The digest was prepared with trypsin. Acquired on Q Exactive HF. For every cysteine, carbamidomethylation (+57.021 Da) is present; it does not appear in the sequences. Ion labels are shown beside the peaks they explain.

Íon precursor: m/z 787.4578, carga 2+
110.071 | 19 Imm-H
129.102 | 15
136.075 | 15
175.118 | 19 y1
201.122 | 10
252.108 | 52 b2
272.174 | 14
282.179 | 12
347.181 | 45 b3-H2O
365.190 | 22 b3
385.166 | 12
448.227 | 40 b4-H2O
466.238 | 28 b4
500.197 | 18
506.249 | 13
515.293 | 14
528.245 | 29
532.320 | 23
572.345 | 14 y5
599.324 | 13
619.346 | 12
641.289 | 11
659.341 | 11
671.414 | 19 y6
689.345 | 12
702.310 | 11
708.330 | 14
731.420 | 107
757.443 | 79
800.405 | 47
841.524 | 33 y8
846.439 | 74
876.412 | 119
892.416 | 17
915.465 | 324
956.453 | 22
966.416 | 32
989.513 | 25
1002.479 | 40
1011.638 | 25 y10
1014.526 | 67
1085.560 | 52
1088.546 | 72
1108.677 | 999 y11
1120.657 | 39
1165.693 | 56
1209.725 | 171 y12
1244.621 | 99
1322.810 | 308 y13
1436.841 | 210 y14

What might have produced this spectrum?
#1 HNLTPGLAVVLVGQR 99%

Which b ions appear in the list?
b2, b3 and b4.